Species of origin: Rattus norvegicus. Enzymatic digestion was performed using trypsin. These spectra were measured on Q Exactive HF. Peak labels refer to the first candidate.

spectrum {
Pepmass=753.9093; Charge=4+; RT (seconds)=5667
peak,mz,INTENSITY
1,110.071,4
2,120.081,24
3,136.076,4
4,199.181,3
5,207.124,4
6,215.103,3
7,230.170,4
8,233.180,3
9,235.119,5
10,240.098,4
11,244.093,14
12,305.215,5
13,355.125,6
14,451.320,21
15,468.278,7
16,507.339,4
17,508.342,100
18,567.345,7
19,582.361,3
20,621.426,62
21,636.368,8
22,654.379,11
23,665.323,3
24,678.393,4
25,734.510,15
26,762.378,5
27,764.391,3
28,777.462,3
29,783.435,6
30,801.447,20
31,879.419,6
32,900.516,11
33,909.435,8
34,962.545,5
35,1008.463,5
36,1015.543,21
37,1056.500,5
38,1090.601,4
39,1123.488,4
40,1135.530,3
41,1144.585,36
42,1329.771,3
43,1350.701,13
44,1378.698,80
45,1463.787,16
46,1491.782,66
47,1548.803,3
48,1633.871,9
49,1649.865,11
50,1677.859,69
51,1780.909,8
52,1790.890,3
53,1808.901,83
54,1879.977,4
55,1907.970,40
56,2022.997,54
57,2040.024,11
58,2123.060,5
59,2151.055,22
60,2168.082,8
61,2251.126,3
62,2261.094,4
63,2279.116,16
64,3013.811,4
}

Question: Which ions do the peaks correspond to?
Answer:
- y1 +K[TMTpro], 451.32
- y2 +G, 508.34
- y3 +L, 621.43
- y4 +L, 734.51
- b1 +[TMTpro]-Y, 468.28
- b2 +V, 567.35
- b3 +S, 654.38
- b4 +F, 801.45
- b5 +V, 900.52
- b6 +D, 1015.54
- b7 +E, 1144.59
- b9 +PH, 1378.70
- b10 +I, 1491.78
- b11 +W, 1677.86
- b12 +M, 1808.90
- b13 +V, 1907.97
- b14 +D, 2023.00
- b15 +Q, 2151.06
- b16 +Q, 2279.12
- b3-18, 636.37
- b4-18, 783.44
- b12-18, 1790.89
- b16-18, 2261.09
- a9, 1350.70
- a10, 1463.79
- a11, 1649.87
- a12, 1780.91
- a13, 1879.98
- a15, 2123.06
- a16, 2251.13
- internal PH-28, 207.12
- internal VD, 215.10
- internal PH, 235.12
- internal DQ, 244.09
- internal PHIWM, 665.32
- internal PHIWMV, 764.39
- imm H, 110.07
- imm F, 120.08
- imm Y, 136.08
- tag ion, 305.22

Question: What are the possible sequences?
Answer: [TMTpro]-YVSFVDEPHIWMVDQQLLGK[TMTpro], firm